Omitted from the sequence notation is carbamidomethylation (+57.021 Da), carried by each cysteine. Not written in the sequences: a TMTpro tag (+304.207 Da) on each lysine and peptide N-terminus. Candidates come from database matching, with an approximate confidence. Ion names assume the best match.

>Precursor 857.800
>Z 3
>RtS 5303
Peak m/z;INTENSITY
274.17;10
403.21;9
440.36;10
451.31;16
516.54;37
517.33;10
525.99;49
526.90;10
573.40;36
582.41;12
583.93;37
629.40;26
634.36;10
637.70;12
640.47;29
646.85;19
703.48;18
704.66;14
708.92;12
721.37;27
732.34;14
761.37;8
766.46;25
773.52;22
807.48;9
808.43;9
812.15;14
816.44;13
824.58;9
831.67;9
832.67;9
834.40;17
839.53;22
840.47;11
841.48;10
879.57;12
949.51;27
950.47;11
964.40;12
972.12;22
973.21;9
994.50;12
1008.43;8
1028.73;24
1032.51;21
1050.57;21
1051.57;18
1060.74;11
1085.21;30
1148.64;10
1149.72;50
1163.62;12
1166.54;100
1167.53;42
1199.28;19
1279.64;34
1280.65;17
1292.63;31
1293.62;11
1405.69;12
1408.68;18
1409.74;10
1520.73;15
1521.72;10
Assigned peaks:
274.17 → y2 +VR
403.21 → y3 +E
629.40 → y5 +LL
766.46 → y6 +H
879.57 → y7 +I
440.36 → y7++
994.50 → y8 +D
1051.57 → y9 +G
1166.54 → y10 +N(+0.98)
583.93 → y10++
1279.64 → y11 +I
640.47 → y11++
1408.68 → y12 +E
812.15 → y14++ +TL
634.36 → b3 +ELS
721.37 → b4 +S
834.40 → b5 +I
949.51 → b6 +D
1050.57 → b7 +T
1163.62 → b8 +L
1292.63 → b9 +E
1405.69 → b10 +I
703.48 → b10++
1520.73 → b11 +N(+0.98)
972.12 → b15++
1028.73 → b16++ +L
1085.21 → b17++ +L
1149.72 → b18++ +E
1199.28 → b19++ +V
1060.74 → y19-H2O++
816.44 → b5-H2O
1032.51 → b7-H2O
646.85 → y17+++ or b9++
761.37 → y13++ or b11++
950.47 → b6 isotope
1167.53 → y10 isotope
1280.65 → y11 isotope
1293.62 → b9 isotope
1409.74 → y12 isotope
Best hit: ELSSIDTLEIN(+0.98)GDIHLLEVR [near certain, 98%]
Mods: deamidation on N11
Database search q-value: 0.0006
Taxon: Homo sapiens
Precursor neutral mass: 2570.378 Da
Order taken from the database: E1-S3

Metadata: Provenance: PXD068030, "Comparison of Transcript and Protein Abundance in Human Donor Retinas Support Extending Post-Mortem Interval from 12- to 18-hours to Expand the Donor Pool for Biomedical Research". Sample source (organism): Homo sapiens. Sample details: material: retina (macular punch inferior to fovea); mixed in multiplex: post-mortem interval 12 h and 18 h, 7 donors; fraction: high pH fraction 21% acetonitrile. The proteins had been digested by trypsin. Mass spectrometer Orbitrap Eclipse, fragmentation CID. Fragment tolerance: 0.5 m/z.